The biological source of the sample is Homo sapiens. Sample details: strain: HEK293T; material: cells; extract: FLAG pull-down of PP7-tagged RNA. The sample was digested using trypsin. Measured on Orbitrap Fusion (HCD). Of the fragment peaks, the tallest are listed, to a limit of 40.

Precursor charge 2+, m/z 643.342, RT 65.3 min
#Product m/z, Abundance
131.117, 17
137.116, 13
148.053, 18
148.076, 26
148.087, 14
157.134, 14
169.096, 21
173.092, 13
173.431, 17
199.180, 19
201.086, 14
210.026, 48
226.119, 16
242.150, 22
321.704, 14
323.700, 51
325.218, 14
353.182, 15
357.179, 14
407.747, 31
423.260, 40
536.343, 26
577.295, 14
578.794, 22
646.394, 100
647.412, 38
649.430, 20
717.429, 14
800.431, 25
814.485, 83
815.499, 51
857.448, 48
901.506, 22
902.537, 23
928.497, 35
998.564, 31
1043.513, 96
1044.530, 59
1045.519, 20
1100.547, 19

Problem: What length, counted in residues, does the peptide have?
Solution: 13 residues long.

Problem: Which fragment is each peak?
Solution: 646.394 = y6, 323.700 = y6²⁺, 717.429 = y7, 814.485 = y8, 407.747 = y8²⁺, 901.506 = y9, 998.564 = y10, 201.086 = b2, 173.092 = a2, 353.182 = internal PSPA

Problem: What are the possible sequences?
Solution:
1) AESPSPAPPPGLR[Label:13C(6)15N(4)]: 99%

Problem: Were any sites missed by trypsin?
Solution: Zero.